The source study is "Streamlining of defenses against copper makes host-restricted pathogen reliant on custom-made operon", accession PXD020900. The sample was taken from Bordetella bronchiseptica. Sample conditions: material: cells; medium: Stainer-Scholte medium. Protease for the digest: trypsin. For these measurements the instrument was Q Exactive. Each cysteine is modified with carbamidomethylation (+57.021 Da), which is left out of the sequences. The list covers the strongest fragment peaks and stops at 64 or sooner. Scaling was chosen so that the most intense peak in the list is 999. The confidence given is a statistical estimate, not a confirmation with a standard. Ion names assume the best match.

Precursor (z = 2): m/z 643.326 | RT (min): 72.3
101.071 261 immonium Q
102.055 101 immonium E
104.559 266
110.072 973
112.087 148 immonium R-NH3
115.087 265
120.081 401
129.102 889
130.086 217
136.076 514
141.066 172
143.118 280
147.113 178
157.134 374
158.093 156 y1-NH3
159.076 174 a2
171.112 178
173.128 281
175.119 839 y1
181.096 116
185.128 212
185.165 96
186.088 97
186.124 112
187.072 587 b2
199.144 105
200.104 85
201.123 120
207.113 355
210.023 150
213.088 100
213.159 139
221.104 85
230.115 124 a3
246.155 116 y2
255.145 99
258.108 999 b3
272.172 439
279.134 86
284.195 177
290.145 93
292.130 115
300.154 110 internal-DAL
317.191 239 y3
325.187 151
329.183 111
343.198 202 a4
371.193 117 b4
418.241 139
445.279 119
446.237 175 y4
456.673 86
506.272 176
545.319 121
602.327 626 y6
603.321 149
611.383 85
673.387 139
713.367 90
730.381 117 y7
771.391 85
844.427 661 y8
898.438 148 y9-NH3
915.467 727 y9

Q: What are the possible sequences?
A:
1) ADALANQGVEAAR 99%

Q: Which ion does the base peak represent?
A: That's b3 at m/z 258.108, in other words the first 3 residues (ADA), charge 1+.

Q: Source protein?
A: Ribonuclease H (rnhA, Q7WCJ8), residues 141 to 153.

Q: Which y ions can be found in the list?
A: y1, y2, y3, y4, y6, y7, y8 and y9.

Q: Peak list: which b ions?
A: b2, b3 and b4.